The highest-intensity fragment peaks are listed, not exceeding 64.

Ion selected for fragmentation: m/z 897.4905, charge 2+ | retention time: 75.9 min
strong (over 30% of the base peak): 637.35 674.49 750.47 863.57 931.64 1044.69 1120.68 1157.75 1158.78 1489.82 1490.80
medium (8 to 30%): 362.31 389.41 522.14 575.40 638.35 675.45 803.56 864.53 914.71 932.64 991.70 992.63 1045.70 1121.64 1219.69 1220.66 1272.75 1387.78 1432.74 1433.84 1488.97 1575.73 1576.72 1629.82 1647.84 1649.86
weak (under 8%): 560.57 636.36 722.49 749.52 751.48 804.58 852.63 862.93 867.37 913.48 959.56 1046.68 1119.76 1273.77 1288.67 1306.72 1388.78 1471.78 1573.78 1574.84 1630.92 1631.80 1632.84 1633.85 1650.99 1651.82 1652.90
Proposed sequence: [+304.2054]-GC[+57.0215]DLLQEVSVTIR (99%)
Modified residues: an iTRAQ 8-plex tag on the N-terminus and carbamidomethylation on C2
Formula: C69[13C]7H132N21[15N]O25S
Monoisotopic mass: 1792.9660 Da
Mass error: +0.3 ppm
Backbone bonds with an ion: 10 of 12
Observed mass: 1792.966 Da
Stretches of unproven order: T11-R13
Annotated peaks: 637.35 b3, 1489.82 b11-NH3, 1157.75 y10, 1490.80 b11-NH3 isotope, 1158.78 y10 isotope, 1044.69 y9, 674.49 y6, 931.64 y8, 863.57 b5, 750.47 b4, 1120.68 b7, 803.56 y7, 991.70 b6, 575.40 y5, 1045.70 y9 isotope, 1219.69 b8, 1272.75 y11, 638.35 b3 isotope, 1121.64 b7 isotope, 1432.74 y12, 932.64 y8 isotope, 864.53 b5 isotope, 362.31 b1, 1433.84 y12 isotope, 1220.66 b8 isotope, 675.45 y6 isotope, 992.63 b6 isotope, 389.41 y3, 1387.78 b10-H2O, 1488.97 b11-H2O, 1273.77 y11 isotope, 913.48 y8-H2O, 804.58 y7 isotope, 1306.72 b9, 722.49 a4, 751.48 b4 isotope, 1288.67 b9-H2O

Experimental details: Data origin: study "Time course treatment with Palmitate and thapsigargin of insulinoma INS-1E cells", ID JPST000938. Taxonomy: Rattus rattus. The sample: material: INS-1E insulinoma cells; strain: INS-1E. The digestion used trypsin. Note that the data were acquired on LTQ Orbitrap Velos with CID fragmentation. Expect fragment mass errors of up to 0.5 m/z.